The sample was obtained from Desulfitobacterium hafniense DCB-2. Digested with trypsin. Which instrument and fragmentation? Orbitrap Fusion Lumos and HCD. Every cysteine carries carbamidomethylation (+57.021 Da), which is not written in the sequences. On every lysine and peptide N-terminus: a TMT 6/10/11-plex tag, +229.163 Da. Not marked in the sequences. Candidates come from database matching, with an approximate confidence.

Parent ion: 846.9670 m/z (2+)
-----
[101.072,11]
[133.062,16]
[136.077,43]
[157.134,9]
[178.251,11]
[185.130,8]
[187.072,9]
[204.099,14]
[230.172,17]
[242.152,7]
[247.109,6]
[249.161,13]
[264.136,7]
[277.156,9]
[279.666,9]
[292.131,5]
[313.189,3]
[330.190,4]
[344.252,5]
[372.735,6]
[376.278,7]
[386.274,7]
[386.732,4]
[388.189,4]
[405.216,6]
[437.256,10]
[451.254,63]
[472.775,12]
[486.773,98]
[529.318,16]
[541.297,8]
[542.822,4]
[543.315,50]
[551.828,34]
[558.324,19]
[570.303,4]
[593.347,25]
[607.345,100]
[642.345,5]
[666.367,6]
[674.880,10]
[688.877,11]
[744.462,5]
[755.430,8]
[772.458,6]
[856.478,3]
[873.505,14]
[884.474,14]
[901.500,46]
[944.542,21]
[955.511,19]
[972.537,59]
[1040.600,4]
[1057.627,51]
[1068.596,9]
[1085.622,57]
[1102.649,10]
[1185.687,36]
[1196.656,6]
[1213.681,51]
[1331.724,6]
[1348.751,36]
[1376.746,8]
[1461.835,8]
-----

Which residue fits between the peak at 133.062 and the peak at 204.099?
That is a gap of 71.037, so it matches alanine (A) (residue mass 71.037).

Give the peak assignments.
133.062: y1 +N, 204.099: y2 +A, 386.274: b1 +R, 558.324: b3 +GD, 772.458: b5 +TL, 901.500: b6 +E, 451.254: b6²⁺, 972.537: b7 +A, 486.773: b7²⁺, 1085.622: b8 +L, 543.315: b8²⁺, 1213.681: b9 +Q, 607.345: b9²⁺, 1376.746: b10 +Y, 688.877: b10²⁺, 187.072: y2-NH3, 541.297: b3-NH3, 642.345: b4-NH3, 755.430: b5-NH3, 884.474: b6-NH3, 955.511: b7-NH3, 1068.596: b8-NH3, 1196.656: b9-NH3, 744.462: a5, 873.505: a6, 944.542: a7, 1057.627: a8, 1185.687: a9, 1348.751: a10, 157.134: int. AL-CO, 185.130: int. AL, 242.152: int. LQ, 249.161: int. YL-CO, 264.136: int. QY-CO, 277.156: int. YL, 292.131: int. QY, 313.189: int. ALQ, 405.216: int. LQY, 101.072: Q immonium, 136.077: Y immonium, 230.172: whole tag

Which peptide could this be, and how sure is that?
{"RGDTLEALQYLAN": "99%"}